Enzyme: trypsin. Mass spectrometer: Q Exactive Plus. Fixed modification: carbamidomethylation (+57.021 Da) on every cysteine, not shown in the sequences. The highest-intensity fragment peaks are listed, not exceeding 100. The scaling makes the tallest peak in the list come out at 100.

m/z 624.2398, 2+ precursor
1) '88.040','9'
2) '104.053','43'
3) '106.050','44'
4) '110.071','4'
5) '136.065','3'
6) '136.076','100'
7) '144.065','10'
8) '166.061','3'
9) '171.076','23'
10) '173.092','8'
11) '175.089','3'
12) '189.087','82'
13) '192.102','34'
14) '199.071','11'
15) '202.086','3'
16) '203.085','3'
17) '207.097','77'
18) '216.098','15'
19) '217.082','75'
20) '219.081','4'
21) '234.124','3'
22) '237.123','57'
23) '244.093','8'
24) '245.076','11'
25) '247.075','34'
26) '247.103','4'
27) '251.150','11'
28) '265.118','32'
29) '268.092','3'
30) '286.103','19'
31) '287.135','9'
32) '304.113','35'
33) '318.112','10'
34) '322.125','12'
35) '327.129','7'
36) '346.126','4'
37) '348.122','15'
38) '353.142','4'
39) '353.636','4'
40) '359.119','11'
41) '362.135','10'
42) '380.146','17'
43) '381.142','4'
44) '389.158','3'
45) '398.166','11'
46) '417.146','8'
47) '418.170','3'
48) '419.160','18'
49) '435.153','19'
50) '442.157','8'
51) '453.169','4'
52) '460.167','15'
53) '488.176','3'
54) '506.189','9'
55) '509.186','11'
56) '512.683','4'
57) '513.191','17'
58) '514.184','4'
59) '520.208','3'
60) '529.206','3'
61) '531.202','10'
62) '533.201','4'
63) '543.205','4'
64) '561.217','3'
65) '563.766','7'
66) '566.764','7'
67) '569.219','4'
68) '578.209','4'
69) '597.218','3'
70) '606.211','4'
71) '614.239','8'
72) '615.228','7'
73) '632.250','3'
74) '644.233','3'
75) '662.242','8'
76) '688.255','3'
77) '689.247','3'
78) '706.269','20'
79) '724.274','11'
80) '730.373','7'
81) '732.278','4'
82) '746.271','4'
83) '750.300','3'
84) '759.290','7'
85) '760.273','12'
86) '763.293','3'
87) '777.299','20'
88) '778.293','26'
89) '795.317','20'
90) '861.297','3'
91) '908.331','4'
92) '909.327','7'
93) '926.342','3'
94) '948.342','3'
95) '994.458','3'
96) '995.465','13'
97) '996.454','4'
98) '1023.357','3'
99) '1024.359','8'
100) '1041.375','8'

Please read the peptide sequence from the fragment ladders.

For precursor m/z 624.2398 and charge 2+: neutral mass 1246.465 Da.

The y-ion series, read from the C-terminus, with a start of 19.018 (water plus a proton):
y1 106.050: +87.032 = S
y2 207.097: +101.047 = T
y3 322.125: +115.028 = D
y4 453.169: +131.044 = M
From the end of the y ladder to the whole peptide (MH+): 794.30 = a gap that this step does not resolve

The b ions, taken from the N-terminus, build up from a proton (1.007):
b2 265.118: +264.111 = tentatively T + Y, order unknown
b3 380.146: +115.028 = D
b4 509.186: +129.040 = E
b6 724.274: +215.088 = tentatively N + T, or Q + S, order unknown
b7 795.317: +71.043 = A
b8 926.342: +131.025 = M
b9 1041.375: +115.033 = D
Whole peptide (MH+, less water) minus the last b ion: 188.09 = tentatively S + T, order unknown

The steps fix <gap 264.111>DE<gap 215.088>AMDTS, where a mass stands for residues that they leave open.

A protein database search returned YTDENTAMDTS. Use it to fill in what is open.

YT accounts for the 264.111 gap (calc. 264.111).
NT accounts for the 215.088 gap (calc. 215.091).
Peptide mass: 1246.466 Da (calculated).

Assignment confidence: 0.99
Interpreted peaks: 106.05 y1, 207.10 y2, 322.13 y3, 453.17 y4, 265.12 b2, 380.15 b3, 509.19 b4, 724.27 b6, 795.32 b7, 926.34 b8, 1041.38 b9, 88.04 y1-H2O, 189.09 y2-H2O, 304.11 y3-H2O, 435.15 y4-H2O, 506.19 y5-H2O, 247.10 b2-H2O, 362.14 b3-H2O, 606.21 b5-NH3, 706.27 b6-H2O, 777.30 b7-H2O, 778.29 b7-NH3, 908.33 b8-H2O, 909.33 b8-NH3, 1023.36 b9-H2O, 1024.36 b9-NH3, 237.12 a2, 615.23 parent-H2O 2+, 173.09 internal TA, 175.09 internal AM-CO, 199.07 internal TD-H2O, 203.09 internal AM, 216.10 internal NT, 217.08 internal TD, 219.08 internal MD-CO, 244.09 internal EN, 245.08 internal DE, 247.08 internal MD, 287.14 internal NTA, 318.11 internal AMD, 346.13 internal TDE, 348.12 internal MDT, 359.12 internal DEN, 419.16 internal TAMD, 460.17 internal TDEN, 104.05 immonium M, 136.08 immonium Y